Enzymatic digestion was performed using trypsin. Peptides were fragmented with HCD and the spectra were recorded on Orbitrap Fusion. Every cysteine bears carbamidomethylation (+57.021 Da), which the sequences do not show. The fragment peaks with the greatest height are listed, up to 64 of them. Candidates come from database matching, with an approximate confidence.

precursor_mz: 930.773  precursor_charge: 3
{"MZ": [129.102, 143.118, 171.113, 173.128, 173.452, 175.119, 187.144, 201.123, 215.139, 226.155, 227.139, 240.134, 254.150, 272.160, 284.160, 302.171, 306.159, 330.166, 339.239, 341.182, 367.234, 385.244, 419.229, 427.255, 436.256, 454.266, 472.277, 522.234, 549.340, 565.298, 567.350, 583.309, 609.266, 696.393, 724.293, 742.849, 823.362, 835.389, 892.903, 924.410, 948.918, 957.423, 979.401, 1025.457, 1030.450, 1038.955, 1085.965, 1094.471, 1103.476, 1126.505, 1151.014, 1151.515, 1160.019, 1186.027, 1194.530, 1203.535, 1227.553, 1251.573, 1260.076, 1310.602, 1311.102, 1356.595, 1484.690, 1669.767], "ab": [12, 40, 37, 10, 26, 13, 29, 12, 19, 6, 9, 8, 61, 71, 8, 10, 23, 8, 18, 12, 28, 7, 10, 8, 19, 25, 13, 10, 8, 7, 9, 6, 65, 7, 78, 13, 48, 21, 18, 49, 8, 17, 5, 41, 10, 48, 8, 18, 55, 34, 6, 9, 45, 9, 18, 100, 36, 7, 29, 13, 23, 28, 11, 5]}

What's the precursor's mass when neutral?
Applying (m/z − 1.00728) × 3 yields 2789.297 Da.

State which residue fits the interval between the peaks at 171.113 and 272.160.
Gap 101.047: threonine (T), residue mass 101.048.

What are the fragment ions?
175.119 [y_1 +R] | 306.159 [y_2 +M] | 522.234 [y_4 +SE] | 609.266 [y_5 +S] | 724.293 [y_6 +D] | 823.362 [y_7 +V] | 924.410 [y_8 +T] | 1025.457 [y_9 +T] | 1126.505 [y_10 +T] | 1227.553 [y_11 +T] | 1356.595 [y_12 +E] | 1484.690 [y_13 +K] | 742.849 [y_13^2] | 1669.767 [y_15 +GQ] | 835.389 [y_15^2] | 892.903 [y_16^2 +D] | 957.423 [y_17^2 +E] | 1038.955 [y_18^2 +Y] | 1103.476 [y_19^2 +E] | 1160.019 [y_20^2 +L] | 1203.535 [y_21^2 +S] | 1260.076 [y_22^2 +L] | 1310.602 [y_23^2 +T] | 171.113 [b_2 +GL] | 272.160 [b_3 +T] | 385.244 [b_4 +L] | 472.277 [b_5 +S] | 948.918 [y_17-NH3^2] | 1030.450 [y_18-NH3^2] | 1094.471 [y_19-H2O^2] | 1151.014 [y_20-H2O^2] | 1151.515 [y_20-NH3^2] | 1194.530 [y_21-H2O^2] | 1251.573 [y_22-NH3^2] | 254.150 [b_3-H2O] | 367.234 [b_4-H2O] | 454.266 [b_5-H2O] | 567.350 [b_6-H2O] | 696.393 [b_7-H2O] | 143.118 [a_2] | 173.128 [int LS-CO] | 187.144 [int LT-CO] | 201.123 [int LS] | 215.139 [int LT] | 284.160 [int TLS-H2O] | 302.171 [int TLS] | 330.166 [int SLE] | 1311.102 [y_23^2+i]

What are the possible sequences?
1. GLTLSLEYEDGQKETTTTVDSSEMR	99%

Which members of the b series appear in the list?
b2, b3, b4 and b5.